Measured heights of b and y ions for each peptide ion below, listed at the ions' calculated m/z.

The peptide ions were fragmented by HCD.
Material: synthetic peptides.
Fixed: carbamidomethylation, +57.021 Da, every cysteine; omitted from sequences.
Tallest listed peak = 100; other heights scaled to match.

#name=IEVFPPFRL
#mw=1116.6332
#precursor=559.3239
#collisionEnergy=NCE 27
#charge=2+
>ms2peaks
132.102 2 "y1"
243.134 68 "b2"
315.192 24 "y5(2+)"
342.202 41 "b3"
388.726 5 "y6(2+)"
489.271 8 "b4"
532.324 8 "y4"
629.377 100 "y5"
776.445 48 "y6"
875.514 54 "y7"
986.546 1 "b8"
1004.556 9 "y8"

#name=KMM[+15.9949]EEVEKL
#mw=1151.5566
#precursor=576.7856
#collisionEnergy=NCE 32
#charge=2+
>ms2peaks
132.102 12 "y1"
260.143 7 "b2"
260.197 70 "y2"
333.135 4 "b5(2+)"
389.239 16 "y3"
407.178 7 "b3"
488.308 6 "y4"
511.238 5 "b8(2+)"
512.738 3 "y8(2+)"
617.350 6 "y5"
665.263 32 "b5"
764.332 58 "b6"
893.374 100 "b7"
1021.469 9 "b8"
1024.469 25 "y8"

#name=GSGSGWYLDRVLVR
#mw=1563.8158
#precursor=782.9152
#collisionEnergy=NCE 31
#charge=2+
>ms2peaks
145.061 3 "b2"
175.119 100 "y1"
202.082 2 "b3"
274.187 13 "y2"
289.114 3 "b4"
346.136 2 "b5"
387.271 13 "y3"
486.340 19 "y4"
517.311 3 "y8(2+)"
532.215 11 "b6"
589.783 2 "b11(2+)"
610.351 8 "y9(2+)"
638.862 7 "y10(2+)"
642.441 77 "y5"
646.325 8 "b12(2+)"
682.378 8 "y11(2+)"
695.278 7 "b7"
695.859 2 "b13(2+)"
710.888 14 "y12(2+)"
754.404 7 "y13(2+)"
808.362 3 "b8"
923.389 20 "b9"
1079.490 6 "b10"
1178.559 8 "b11"
1291.643 16 "b12"
1390.711 41 "b13"

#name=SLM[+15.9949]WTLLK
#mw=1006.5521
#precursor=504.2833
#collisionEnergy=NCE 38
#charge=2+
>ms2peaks
147.113 100 "y1"
201.123 70 "b2"
260.197 81 "y2"
348.159 12 "b3"
373.281 44 "y3"
474.329 70 "y4"
660.408 67 "y5"
807.443 62 "y6"

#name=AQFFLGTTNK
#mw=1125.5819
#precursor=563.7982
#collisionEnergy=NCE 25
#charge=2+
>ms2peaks
147.113 3 "y1"
200.103 77 "b2"
261.156 4 "y2"
347.171 21 "b3"
362.203 5 "y3"
390.716 1 "y7(2+)"
463.251 7 "y4"
464.250 5 "y8(2+)"
494.240 7 "b4"
520.273 41 "y5"
528.280 3 "y9(2+)"
607.324 5 "b5"
633.357 30 "y6"
664.345 1 "b6"
765.393 1 "b7"
780.425 38 "y7"
866.441 1 "b8"
927.493 100 "y8"
1055.552 1 "y9"

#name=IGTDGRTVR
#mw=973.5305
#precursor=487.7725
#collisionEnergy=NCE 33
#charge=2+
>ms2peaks
171.113 9 "b2"
175.119 34 "y1"
274.187 2 "y2"
294.682 100 "y5(2+)"
352.196 5 "y6(2+)"
375.235 5 "y3"
387.187 3 "b4"
402.720 4 "y7(2+)"
431.230 17 "y8(2+)"
588.358 1 "y5"
600.310 3 "b6"
701.358 4 "b7"
800.426 12 "b8"
861.454 3 "y8"

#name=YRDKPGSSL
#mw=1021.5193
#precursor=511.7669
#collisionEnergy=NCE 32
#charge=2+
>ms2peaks
132.102 29 "y1"
219.134 59 "y2"
306.166 9 "y3"
320.172 21 "b2"
330.677 6 "b5(2+)"
359.188 19 "b6(2+)"
402.704 61 "b7(2+)"
435.199 48 "b3"
446.220 65 "b8(2+)"
460.240 65 "y5"
563.294 100 "b4"
588.335 9 "y6"
660.346 9 "b5"
703.362 25 "y7"
717.368 47 "b6"
804.400 28 "b7"
891.432 15 "b8"

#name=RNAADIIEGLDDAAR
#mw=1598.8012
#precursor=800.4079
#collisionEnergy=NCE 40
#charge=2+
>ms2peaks
175.119 76 "y1"
246.156 9 "y2"
271.151 7 "b2"
317.193 100 "y3"
342.188 5 "b3"
377.714 3 "b7(2+)"
413.226 12 "b4"
432.220 56 "y4"
442.235 1 "b8(2+)"
470.746 2 "b9(2+)"
528.253 89 "b5"
547.247 5 "y5"
641.337 24 "b6"
660.331 1 "y6"
717.353 20 "y7"
754.421 13 "b7"
846.395 8 "y8"
883.463 13 "b8"
940.485 12 "b9"
959.479 9 "y9"
1053.569 3 "b10"
1072.563 21 "y10"
1168.596 12 "b11"
1187.590 5 "y11"
1258.627 4 "y12"
1283.623 17 "b12"
1329.664 5 "y13"
1354.660 2 "b13"
1425.697 1 "b14"
1443.707 6 "y14"

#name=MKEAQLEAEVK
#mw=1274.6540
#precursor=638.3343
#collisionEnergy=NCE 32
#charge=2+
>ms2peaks
147.113 25 "y1"
246.181 36 "y2"
260.143 38 "b2"
375.224 7 "y3"
389.185 34 "b3"
415.707 1 "b7(2+)"
446.261 22 "y4"
451.226 1 "b8(2+)"
460.222 8 "b4"
515.747 1 "b9(2+)"
572.814 47 "y10(2+)"
575.304 16 "y5"
588.281 5 "b5"
688.388 26 "y6"
701.365 6 "b6"
816.446 19 "y7"
830.408 5 "b7"
887.483 51 "y8"
901.445 5 "b8"
1016.526 100 "y9"
1030.487 17 "b9"
1129.556 6 "b10"
1144.621 11 "y10"

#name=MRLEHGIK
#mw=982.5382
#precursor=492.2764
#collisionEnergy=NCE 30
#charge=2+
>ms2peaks
147.113 48 "y1"
260.197 10 "y2"
288.149 3 "b2"
317.218 17 "y3"
334.171 13 "b5(2+)"
362.682 100 "b6(2+)"
419.224 19 "b7(2+)"
454.277 13 "y4"
530.276 20 "b4"
667.334 21 "b5"
696.404 7 "y6"
724.356 41 "b6"
837.440 37 "b7"

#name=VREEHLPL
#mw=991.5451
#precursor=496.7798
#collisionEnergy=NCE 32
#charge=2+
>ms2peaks
132.102 1 "y1"
229.155 100 "y2"
256.177 1 "b2"
326.164 14 "b5(2+)"
342.239 3 "y3"
382.706 4 "b6(2+)"
385.219 1 "b3"
431.233 1 "b7(2+)"
514.262 9 "b4"
608.340 1 "y5"
651.321 41 "b5"
764.405 46 "b6"

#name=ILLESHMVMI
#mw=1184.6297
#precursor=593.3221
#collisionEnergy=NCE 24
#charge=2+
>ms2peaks
132.102 27 "y1"
227.175 51 "b2"
263.142 56 "y2"
340.259 6 "b3"
412.720 6 "b7(2+)"
462.255 19 "b8(2+)"
469.302 2 "b4"
480.238 3 "y8(2+)"
527.775 15 "b9(2+)"
536.780 3 "y9(2+)"
630.310 3 "y5"
693.393 5 "b6"
717.342 7 "y6"
824.433 18 "b7"
846.385 19 "y7"
923.502 100 "b8"
959.469 85 "y8"
1054.542 47 "b9"
1072.553 14 "y9"